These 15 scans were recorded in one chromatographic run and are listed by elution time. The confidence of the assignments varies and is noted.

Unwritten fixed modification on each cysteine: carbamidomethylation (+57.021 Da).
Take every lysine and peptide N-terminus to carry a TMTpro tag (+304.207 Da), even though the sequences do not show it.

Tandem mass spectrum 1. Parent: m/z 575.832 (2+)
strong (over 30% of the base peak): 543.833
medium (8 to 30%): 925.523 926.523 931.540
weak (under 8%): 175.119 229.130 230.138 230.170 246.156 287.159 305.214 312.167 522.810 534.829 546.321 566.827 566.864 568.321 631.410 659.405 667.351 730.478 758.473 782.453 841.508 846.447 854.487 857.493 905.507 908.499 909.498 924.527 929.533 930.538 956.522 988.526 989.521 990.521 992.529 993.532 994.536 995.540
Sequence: PSGLVM[Oxidation]AR [0.85]
Backbone bonds with an ion: 5 of 7
What each peak is: 175.119 is y1 | 246.156 is y2 | 546.321 is b3 | 659.405 is b4 | 758.473 is b5 | 905.507 is b6 | 229.130 is y2-NH3 | 841.508 is b6-CH4SO | 631.410 is a4 | 730.478 is a5 | 543.833 is p-CH4SO^2+ | 566.827 is p-H2O^2+ | 305.214 is intact tag

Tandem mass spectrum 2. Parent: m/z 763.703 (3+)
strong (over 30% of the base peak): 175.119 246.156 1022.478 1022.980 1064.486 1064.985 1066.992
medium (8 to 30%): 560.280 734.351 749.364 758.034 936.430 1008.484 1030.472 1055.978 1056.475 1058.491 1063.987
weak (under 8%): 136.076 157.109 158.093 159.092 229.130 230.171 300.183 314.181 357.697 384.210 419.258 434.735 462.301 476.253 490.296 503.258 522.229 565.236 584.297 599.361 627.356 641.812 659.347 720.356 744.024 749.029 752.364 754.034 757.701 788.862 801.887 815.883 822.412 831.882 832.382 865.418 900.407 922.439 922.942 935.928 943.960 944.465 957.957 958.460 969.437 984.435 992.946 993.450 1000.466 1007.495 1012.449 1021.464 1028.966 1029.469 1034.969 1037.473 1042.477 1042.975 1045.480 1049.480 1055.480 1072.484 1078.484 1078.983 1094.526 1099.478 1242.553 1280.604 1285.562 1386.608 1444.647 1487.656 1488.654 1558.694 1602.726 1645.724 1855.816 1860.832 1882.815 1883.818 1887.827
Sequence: no reliable match

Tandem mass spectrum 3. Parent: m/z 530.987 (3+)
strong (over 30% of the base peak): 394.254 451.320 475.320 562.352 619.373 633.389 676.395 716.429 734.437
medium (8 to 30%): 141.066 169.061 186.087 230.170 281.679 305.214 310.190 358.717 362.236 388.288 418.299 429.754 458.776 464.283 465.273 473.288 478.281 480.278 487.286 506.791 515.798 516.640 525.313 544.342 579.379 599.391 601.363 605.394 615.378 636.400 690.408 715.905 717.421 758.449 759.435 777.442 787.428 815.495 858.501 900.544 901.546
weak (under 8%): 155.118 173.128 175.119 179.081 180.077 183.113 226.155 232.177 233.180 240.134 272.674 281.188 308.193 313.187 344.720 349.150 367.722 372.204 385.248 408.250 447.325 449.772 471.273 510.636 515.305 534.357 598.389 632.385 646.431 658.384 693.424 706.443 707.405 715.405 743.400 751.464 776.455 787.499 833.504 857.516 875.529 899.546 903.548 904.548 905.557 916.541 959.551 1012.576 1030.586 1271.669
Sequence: not identified

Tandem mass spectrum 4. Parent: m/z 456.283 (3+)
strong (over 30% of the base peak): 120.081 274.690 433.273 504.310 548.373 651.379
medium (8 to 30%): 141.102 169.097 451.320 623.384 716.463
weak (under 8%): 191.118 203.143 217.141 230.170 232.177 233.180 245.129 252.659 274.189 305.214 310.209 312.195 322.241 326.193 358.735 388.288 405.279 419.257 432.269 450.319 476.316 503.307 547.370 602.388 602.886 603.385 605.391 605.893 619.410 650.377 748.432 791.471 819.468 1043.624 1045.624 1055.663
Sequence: QAFPAPK [0.99]
Backbone bonds with an ion: 6 of 6
What each peak is: 451.320 is y1 | 548.373 is y2 | 274.690 is y2^2+ | 619.410 is y3 | 310.209 is y3^2+ | 716.463 is y4 | 358.735 is y4^2+ | 432.269 is y5^2+ | 312.195 is y6^3+ | 433.273 is b1 | 504.310 is b2 | 651.379 is b3 | 748.432 is b4 | 819.468 is b5 | 602.388 is y3-NH3 | 405.279 is a1 | 476.316 is a2 | 623.384 is a3 | 791.471 is a5 | 141.102 is int PA-CO | 169.097 is int PA | 245.129 is int FP | 120.081 is imm. F | 305.214 is intact tag

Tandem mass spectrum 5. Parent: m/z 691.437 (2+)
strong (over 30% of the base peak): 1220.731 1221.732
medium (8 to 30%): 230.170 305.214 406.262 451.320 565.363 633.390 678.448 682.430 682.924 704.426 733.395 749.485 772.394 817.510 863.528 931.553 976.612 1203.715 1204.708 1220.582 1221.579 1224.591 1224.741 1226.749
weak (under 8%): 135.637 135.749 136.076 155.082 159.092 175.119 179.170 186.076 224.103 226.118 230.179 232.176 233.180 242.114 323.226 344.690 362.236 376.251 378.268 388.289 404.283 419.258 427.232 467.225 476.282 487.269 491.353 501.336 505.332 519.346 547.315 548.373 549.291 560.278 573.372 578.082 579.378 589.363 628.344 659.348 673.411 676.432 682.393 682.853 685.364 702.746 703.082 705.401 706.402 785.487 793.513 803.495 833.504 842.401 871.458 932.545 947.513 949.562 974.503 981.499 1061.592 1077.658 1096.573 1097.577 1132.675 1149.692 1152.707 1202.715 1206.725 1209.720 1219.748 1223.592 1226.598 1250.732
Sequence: TLNALNK [0.99]
Backbone bonds with an ion: 6 of 6
What each peak is: 451.320 is y1 | 565.363 is y2 | 678.448 is y3 | 749.485 is y4 | 863.528 is y5 | 976.612 is y6 | 406.262 is b1 | 519.346 is b2 | 633.390 is b3 | 704.426 is b4 | 817.510 is b5 | 931.553 is b6 | 501.336 is b2-H2O | 378.268 is a1 | 491.353 is a2 | 676.432 is a4 | 682.430 is p-H2O^2+ | 682.924 is p-NH3^2+ | 305.214 is intact tag

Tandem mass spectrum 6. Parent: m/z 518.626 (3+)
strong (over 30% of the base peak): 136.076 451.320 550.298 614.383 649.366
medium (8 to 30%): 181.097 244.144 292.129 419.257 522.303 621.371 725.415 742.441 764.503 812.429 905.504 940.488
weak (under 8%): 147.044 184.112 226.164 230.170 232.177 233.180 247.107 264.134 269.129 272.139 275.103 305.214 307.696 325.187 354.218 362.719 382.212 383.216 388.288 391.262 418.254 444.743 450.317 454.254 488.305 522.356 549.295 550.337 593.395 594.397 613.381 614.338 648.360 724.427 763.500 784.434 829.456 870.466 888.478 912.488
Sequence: NMVYQYK [0.99]
Backbone bonds with an ion: 6 of 6
What each peak is: 451.320 is y1 | 226.164 is y1^2+ | 614.383 is y2 | 307.696 is y2^2+ | 742.441 is y3 | 905.504 is y4 | 419.257 is b1 | 550.298 is b2 | 649.366 is b3 | 812.429 is b4 | 940.488 is b5 | 724.427 is y3-H2O | 725.415 is y3-NH3 | 888.478 is y4-NH3 | 444.743 is y4-NH3^2+ | 391.262 is a1 | 522.303 is a2 | 621.371 is a3 | 784.434 is a4 | 912.488 is a5 | 264.134 is int YQ-CO | 292.129 is int YQ | 136.076 is imm. Y | 305.214 is intact tag

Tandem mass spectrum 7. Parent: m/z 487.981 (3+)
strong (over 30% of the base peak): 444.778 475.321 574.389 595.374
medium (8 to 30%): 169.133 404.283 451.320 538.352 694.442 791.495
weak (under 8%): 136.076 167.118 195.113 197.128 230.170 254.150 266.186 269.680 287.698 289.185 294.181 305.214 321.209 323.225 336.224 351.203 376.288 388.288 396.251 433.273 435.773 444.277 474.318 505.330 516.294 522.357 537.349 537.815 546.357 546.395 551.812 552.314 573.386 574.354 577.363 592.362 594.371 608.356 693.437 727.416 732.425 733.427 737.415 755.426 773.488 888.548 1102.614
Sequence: VAVPPVGSK [0.99]
Backbone bonds with an ion: 8 of 8
What each peak is: 451.320 is y1 | 538.352 is y2 | 269.680 is y2^2+ | 595.374 is y3 | 694.442 is y4 | 791.495 is y5 | 396.251 is y5^2+ | 888.548 is y6 | 444.778 is y6^2+ | 404.283 is b1 | 475.321 is b2 | 574.389 is b3 | 577.363 is y3-H2O | 289.185 is y3-H2O^2+ | 773.488 is y5-H2O | 435.773 is y6-H2O^2+ | 376.288 is a1 | 546.395 is a3 | 167.118 is int PP-CO | 169.133 is int VP-CO | 195.113 is int PP | 197.128 is int VP | 254.150 is int PVG | 294.181 is int VPP | 351.203 is int PPVG | 305.214 is intact tag

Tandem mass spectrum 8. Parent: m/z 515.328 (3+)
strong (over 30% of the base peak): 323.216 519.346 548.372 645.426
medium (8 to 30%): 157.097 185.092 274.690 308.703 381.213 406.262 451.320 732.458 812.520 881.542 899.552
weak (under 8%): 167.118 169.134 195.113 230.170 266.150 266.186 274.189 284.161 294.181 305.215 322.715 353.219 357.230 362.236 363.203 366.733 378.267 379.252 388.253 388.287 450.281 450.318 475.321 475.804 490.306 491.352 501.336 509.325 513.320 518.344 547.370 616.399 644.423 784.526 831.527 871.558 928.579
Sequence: TLPPVSPPK [0.99]
Backbone bonds with an ion: 8 of 8
What each peak is: 451.320 is y1 | 548.372 is y2 | 274.690 is y2^2+ | 645.426 is y3 | 323.216 is y3^2+ | 732.458 is y4 | 366.733 is y4^2+ | 831.527 is y5 | 928.579 is y6 | 513.320 is y7^2+ | 406.262 is b1 | 519.346 is b2 | 616.399 is b3 | 812.520 is b5 | 899.552 is b6 | 501.336 is b2-H2O | 881.542 is b6-H2O | 378.267 is a1 | 491.352 is a2 | 784.526 is a5 | 871.558 is a6 | 509.325 is p-H2O^3+ | 157.097 is int SP-CO | 167.118 is int PP-CO | 185.092 is int SP | 195.113 is int PP | 266.150 is int PVS-H2O | 284.161 is int PVS | 294.181 is int PPV | 381.213 is int PPVS | 305.215 is intact tag

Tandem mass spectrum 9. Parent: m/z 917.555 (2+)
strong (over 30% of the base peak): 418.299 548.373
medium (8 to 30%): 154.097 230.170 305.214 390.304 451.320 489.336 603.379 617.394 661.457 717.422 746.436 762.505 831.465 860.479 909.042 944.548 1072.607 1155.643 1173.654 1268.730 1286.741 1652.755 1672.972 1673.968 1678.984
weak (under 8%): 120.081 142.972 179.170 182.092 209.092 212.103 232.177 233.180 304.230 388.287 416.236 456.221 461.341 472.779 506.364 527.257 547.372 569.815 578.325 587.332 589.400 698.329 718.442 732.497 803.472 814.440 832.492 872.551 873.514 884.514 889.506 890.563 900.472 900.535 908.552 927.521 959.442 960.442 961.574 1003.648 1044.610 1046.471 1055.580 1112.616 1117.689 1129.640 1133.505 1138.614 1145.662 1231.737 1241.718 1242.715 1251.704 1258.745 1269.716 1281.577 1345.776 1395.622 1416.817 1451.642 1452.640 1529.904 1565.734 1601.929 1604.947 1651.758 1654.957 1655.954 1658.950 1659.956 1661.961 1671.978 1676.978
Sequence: LANNNLQTLPK [0.99]
Backbone bonds with an ion: 10 of 10
What each peak is: 451.320 is y1 | 548.373 is y2 | 661.457 is y3 | 762.505 is y4 | 890.563 is y5 | 1003.648 is y6 | 1117.689 is y7 | 1231.737 is y8 | 1345.776 is y9 | 1416.817 is y10 | 418.299 is b1 | 489.336 is b2 | 603.379 is b3 | 717.422 is b4 | 831.465 is b5 | 944.548 is b6 | 1072.607 is b7 | 1173.654 is b8 | 1286.741 is b9 | 872.551 is y5-H2O | 814.440 is b5-NH3 | 927.521 is b6-NH3 | 1055.580 is b7-NH3 | 1155.643 is b8-H2O | 1268.730 is b9-H2O | 1269.716 is b9-NH3 | 390.304 is a1 | 461.341 is a2 | 803.472 is a5 | 1044.610 is a7 | 1145.662 is a8 | 1258.745 is a9 | 908.552 is p-H2O^2+ | 909.042 is p-NH3^2+ | 456.221 is int NNNL | 305.214 is intact tag

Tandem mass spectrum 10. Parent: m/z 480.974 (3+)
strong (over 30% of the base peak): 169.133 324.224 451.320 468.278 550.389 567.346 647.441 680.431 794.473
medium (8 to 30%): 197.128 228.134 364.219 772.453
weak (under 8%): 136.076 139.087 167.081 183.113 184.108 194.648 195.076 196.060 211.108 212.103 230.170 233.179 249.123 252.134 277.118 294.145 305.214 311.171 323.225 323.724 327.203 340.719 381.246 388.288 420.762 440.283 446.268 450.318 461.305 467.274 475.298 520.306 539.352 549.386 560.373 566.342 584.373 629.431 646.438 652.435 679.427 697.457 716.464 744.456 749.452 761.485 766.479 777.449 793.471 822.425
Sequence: YVLNPVK [0.99]
Backbone bonds with an ion: 6 of 6
What each peak is: 451.320 is y1 | 550.389 is y2 | 647.441 is y3 | 324.224 is y3^2+ | 761.485 is y4 | 381.246 is y4^2+ | 468.278 is b1 | 567.346 is b2 | 680.431 is b3 | 794.473 is b4 | 629.431 is y3-H2O | 744.456 is y4-NH3 | 777.449 is b4-NH3 | 440.283 is a1 | 539.352 is a2 | 652.435 is a3 | 766.479 is a4 | 475.298 is p-NH3^3+ | 169.133 is int PV-CO | 184.108 is int NP-CO | 197.128 is int PV | 212.103 is int NP | 228.134 is int LN | 311.171 is int NPV | 327.203 is int VLN | 136.076 is imm. Y | 305.214 is intact tag

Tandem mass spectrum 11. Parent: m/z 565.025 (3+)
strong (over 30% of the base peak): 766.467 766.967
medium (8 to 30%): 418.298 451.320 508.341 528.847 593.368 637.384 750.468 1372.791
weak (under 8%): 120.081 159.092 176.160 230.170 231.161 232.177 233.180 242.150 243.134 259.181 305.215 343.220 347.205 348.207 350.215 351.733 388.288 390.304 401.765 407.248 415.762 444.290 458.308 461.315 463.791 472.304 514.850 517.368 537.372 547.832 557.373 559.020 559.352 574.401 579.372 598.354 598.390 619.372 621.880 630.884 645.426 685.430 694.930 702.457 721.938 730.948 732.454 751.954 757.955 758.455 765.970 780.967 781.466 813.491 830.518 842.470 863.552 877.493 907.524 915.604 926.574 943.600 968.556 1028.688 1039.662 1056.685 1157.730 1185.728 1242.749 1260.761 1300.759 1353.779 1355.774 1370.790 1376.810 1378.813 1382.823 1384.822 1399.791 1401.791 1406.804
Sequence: RIQQIIEGK [0.99]
Backbone bonds with an ion: 8 of 8
What each peak is: 451.320 is y1 | 508.341 is y2 | 637.384 is y3 | 750.468 is y4 | 863.552 is y5 | 461.315 is b1 | 231.161 is b1^2+ | 574.401 is b2 | 702.457 is b3 | 351.733 is b3^2+ | 830.518 is b4 | 415.762 is b4^2+ | 943.600 is b5 | 472.304 is b5^2+ | 1056.685 is b6 | 528.847 is b6^2+ | 1185.728 is b7 | 593.368 is b7^2+ | 1242.749 is b8 | 621.880 is b8^2+ | 619.372 is y3-H2O | 732.454 is y4-H2O | 557.373 is b2-NH3 | 685.430 is b3-NH3 | 343.220 is b3-NH3^2+ | 813.491 is b4-NH3 | 407.248 is b4-NH3^2+ | 926.574 is b5-NH3 | 463.791 is b5-NH3^2+ | 1039.662 is b6-NH3 | 915.604 is a5 | 1028.688 is a6 | 1157.730 is a7 | 559.020 is p-H2O^3+ | 559.352 is p-NH3^3+ | 305.215 is intact tag

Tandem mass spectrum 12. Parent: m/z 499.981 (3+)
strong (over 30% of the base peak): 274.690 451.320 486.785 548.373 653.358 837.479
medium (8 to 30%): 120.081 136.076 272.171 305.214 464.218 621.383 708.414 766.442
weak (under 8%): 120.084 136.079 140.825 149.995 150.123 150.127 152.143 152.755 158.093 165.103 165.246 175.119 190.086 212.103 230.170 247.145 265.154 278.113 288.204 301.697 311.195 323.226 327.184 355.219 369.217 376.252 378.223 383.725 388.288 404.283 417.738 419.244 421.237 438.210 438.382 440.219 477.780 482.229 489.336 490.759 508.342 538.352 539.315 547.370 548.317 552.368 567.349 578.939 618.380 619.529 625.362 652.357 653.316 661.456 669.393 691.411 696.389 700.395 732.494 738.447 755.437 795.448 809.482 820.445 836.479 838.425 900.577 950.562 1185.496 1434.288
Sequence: AYNLALPK [0.99]
Backbone bonds with an ion: 7 of 7
What each peak is: 451.320 is y1 | 548.373 is y2 | 274.690 is y2^2+ | 661.456 is y3 | 732.494 is y4 | 376.252 is b1 | 539.315 is b2 | 653.358 is b3 | 766.442 is b4 | 837.479 is b5 | 950.562 is b6 | 820.445 is b5-NH3 | 625.362 is a3 | 738.447 is a4 | 809.482 is a5 | 278.113 is int YN | 136.076 is imm. Y | 305.214 is intact tag

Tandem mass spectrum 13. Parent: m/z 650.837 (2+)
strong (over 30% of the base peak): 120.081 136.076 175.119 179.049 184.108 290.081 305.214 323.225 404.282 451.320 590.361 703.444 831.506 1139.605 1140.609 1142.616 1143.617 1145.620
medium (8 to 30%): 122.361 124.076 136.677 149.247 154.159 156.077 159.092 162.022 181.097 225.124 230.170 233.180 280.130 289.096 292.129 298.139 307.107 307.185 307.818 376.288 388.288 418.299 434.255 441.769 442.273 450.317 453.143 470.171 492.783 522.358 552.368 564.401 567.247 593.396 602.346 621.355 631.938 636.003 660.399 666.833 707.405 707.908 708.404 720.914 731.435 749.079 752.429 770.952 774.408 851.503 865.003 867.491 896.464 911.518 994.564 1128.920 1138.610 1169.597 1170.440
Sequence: VWLQYQC [0.99]
Backbone bonds with an ion: 6 of 6
What each peak is: 179.049 is y1 | 307.107 is y2 | 470.171 is y3 | 404.282 is b1 | 590.361 is b2 | 703.444 is b3 | 831.506 is b4 | 994.564 is b5 | 289.096 is y2-H2O | 290.081 is y2-NH3 | 453.143 is y3-NH3 | 376.288 is a1 | 136.076 is imm. Y | 159.092 is imm. W | 305.214 is intact tag

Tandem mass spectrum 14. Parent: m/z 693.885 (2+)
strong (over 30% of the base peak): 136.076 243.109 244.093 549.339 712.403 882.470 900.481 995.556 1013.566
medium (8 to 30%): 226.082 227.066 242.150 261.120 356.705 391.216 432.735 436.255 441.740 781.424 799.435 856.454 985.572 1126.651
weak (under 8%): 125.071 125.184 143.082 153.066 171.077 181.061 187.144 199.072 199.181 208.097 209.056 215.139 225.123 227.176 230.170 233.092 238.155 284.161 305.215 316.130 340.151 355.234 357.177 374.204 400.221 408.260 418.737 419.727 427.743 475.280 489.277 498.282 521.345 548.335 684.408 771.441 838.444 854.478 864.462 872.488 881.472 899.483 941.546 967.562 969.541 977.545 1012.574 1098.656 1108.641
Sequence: MIYSTLLQN [0.99]
Backbone bonds with an ion: 7 of 8
What each peak is: 261.120 is y2 | 374.204 is y3 | 436.255 is b1 | 549.339 is b2 | 712.403 is b3 | 799.435 is b4 | 900.481 is b5 | 1013.566 is b6 | 1126.651 is b7 | 243.109 is y2-H2O | 244.093 is y2-NH3 | 357.177 is y3-NH3 | 781.424 is b4-H2O | 882.470 is b5-H2O | 995.556 is b6-H2O | 1108.641 is b7-H2O | 408.260 is a1 | 521.345 is a2 | 684.408 is a3 | 771.441 is a4 | 872.488 is a5 | 985.572 is a6 | 1098.656 is a7 | 187.144 is int TL-CO | 199.181 is int LL-CO | 215.139 is int TL | 227.176 is int LL | 242.150 is int LQ | 355.234 is int LLQ | 136.076 is imm. Y | 305.215 is intact tag

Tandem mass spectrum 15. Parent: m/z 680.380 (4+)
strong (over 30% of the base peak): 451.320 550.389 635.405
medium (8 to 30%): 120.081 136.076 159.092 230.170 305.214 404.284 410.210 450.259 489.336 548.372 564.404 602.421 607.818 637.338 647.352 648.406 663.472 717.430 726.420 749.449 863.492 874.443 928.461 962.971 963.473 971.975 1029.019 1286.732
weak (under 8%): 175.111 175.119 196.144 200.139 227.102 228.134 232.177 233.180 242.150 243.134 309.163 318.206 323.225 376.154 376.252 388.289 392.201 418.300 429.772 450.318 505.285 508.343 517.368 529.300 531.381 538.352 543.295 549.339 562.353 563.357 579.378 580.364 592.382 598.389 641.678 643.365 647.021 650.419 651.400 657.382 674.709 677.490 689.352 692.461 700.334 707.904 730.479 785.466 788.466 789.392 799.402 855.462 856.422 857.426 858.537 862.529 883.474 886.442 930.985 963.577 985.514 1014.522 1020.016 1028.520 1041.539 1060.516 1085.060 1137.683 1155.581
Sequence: AILQQLGLNSTCDDSILVK + a sodium ion in place of a proton (+21.982 Da) (site open) [0.90]
What each peak is: 451.320 is y1 | 550.389 is y2 | 663.472 is y3 | 789.392 is y11^2+ | 874.443 is y13^2+ | 930.985 is y14^2+ | 376.252 is b1 | 489.336 is b2 | 602.421 is b3 | 730.479 is b4 | 858.537 is b5 | 305.214 is intact tag

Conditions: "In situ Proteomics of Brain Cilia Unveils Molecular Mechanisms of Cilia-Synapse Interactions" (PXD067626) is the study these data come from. The sample originates from Mus musculus. The sample: extract: streptavidin-enriched biotinylated proteins; fraction: fraction 9. Proteins were digested with trypsin. For these spectra the fragmentation method was HCD.